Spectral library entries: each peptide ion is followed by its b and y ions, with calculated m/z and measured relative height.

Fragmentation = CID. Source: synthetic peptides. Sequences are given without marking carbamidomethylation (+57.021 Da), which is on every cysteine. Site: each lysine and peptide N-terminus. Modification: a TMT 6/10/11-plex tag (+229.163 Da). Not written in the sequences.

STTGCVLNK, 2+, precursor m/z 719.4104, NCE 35
317.202 27 "b1"
351.739 1 "y4^2"
376.276 74 "y1"
418.250 24 "b2"
431.755 4 "y5^2"
460.265 6 "y6^2"
490.319 88 "y2"
510.789 2 "y7^2"
519.298 34 "b3"
561.313 11 "y8^2"
576.319 22 "b4"
603.403 100 "y3"
702.471 96 "y4"
736.350 51 "b5"
835.418 69 "b6"
862.502 28 "y5"
919.523 75 "y6"
948.502 74 "b7"
1020.571 56 "y7"
1062.545 59 "b8"
1121.619 46 "y8"

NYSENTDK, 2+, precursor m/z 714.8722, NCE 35
344.213 19 "b1"
353.700 1 "y4^2"
376.276 82 "y1"
461.738 1 "y6^2"
491.303 7 "y2"
507.276 19 "b2"
543.269 2 "y7^2"
592.350 11 "y3"
594.308 8 "b3"
723.351 12 "b4"
835.436 6 "y5"
837.394 9 "b5"
922.468 27 "y6"
938.442 7 "b6"
1053.469 100 "b7"
1085.531 16 "y7"

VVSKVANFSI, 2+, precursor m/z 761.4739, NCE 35
329.239 17 "b1"
428.307 10 "b2"
486.336 25 "b5^2"
515.339 5 "b3"
521.855 31 "b6^2"
578.876 100 "b7^2"
650.351 2 "y6"
652.411 84 "b8^2"
695.927 90 "b9^2"
872.597 8 "b4"
971.665 11 "b5"
1007.609 6 "y7"
1042.703 7 "b6"
1094.641 17 "y8"
1156.745 3 "b7"
1193.709 24 "y9"